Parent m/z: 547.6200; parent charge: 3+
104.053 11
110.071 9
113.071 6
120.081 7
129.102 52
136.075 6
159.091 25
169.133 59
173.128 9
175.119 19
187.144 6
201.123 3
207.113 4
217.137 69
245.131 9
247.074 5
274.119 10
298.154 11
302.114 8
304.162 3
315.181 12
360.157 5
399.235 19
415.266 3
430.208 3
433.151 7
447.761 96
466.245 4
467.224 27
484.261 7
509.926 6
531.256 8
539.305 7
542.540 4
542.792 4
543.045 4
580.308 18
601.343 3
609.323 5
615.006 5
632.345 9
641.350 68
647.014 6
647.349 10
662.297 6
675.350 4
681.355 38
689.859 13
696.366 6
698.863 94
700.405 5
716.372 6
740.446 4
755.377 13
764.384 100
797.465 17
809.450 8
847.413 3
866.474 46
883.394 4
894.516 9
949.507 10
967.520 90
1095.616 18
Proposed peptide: IMDWKTGKTIYER (secure, 99%)
Chemical formula: C74H117N19O21S | Cleavages seen: 12 of 12 | Protein: Vitamin B12-dependent ribonucleotide reductase (Amuc_1970, B2UNR7) | Organism: Akkermansia muciniphila | Precursor neutral mass: 1639.838 Da | Order not shown by the fragments: none
Interpreted peaks: 104.053 -> Imm-M; 136.075 -> Imm-Y; 159.091 -> Imm-W; 175.119 -> y1; 217.137 -> a2; 245.131 -> b2; 247.074 -> internal MD; 274.119 -> internal DW-CO; 302.114 -> internal DW; 304.162 -> y2; 315.181 -> internal WK; 360.157 -> b3; 415.266 -> internal KTGK; 430.208 -> internal DWK; 433.151 -> internal MDW; 466.245 -> y11^3; 467.224 -> y3; 484.261 -> y8^2; 509.926 -> y12^3; 531.256 -> internal DWKT; 539.305 -> y9-H2O^2; 580.308 -> y4; 632.345 -> y10-H2O^2; 641.350 -> y10^2; 681.355 -> y5; 689.859 -> y11-H2O^2; 698.863 -> y11^2; 755.377 -> y12-H2O^2; 764.384 -> y12^2; 809.450 -> y6; 866.474 -> y7; 949.507 -> y8-H2O; 967.520 -> y8; 1095.616 -> y9

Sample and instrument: The sample analysed here came from Akkermansia muciniphila ATCC BAA-835. Conditions of this sample: strain: MucT (ATCC BAA-835); material: cells; medium: basal medium; treatment: vehicle control; time: 21 h. Enzyme used for proteolysis: trypsin. The instrument was Orbitrap Exploris 480, and the fragmentation method was HCD.